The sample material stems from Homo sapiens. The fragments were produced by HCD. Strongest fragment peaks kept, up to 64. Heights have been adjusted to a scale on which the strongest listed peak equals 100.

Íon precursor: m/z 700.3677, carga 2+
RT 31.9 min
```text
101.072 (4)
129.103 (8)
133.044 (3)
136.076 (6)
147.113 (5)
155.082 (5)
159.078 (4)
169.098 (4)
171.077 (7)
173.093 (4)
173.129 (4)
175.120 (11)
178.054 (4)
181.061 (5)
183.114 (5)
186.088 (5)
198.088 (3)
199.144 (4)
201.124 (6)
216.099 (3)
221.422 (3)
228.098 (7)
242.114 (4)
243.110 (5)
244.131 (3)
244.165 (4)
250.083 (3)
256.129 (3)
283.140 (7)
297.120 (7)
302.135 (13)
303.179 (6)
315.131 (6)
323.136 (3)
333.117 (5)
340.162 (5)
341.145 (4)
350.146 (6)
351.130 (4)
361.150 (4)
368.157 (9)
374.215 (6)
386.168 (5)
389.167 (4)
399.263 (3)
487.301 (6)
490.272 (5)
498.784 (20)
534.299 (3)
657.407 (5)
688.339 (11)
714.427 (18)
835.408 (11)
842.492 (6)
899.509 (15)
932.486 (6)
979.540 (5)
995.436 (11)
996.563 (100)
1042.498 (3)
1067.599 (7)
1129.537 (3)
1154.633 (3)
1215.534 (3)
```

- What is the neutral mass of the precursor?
  Mass (neutral) 1398.721 Da, computed as (m/z − 1.00728) × 2.

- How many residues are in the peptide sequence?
  15 residues in total.

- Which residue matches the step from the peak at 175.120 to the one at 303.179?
  The spacing of 128.059 matches glutamine (Q), whose residue mass is 128.059.

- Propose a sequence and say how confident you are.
  GSTSAPGQGGILAQR
Est. probability: 99%

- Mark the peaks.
  m/z 101.072: imm. Q
m/z 155.082: PG internal
m/z 159.078: SA internal
m/z 169.098: AP internal
m/z 175.120: y1
m/z 186.088: GQ internal
m/z 228.098: b3-H2O
m/z 243.110: GQG internal
m/z 256.129: SAP internal
m/z 283.140: PGQ internal
m/z 303.179: y2
m/z 315.131: b4-H2O
m/z 340.162: PGQG internal
m/z 374.215: y3
m/z 386.168: b5-H2O
m/z 487.301: y4
m/z 490.272: y10-NH3++
m/z 498.784: y10++
m/z 534.299: y11++
m/z 657.407: y6
m/z 714.427: y7
m/z 842.492: y8
m/z 899.509: y9
m/z 979.540: y10-NH3
m/z 996.563: y10
m/z 1067.599: y11
m/z 1154.633: y12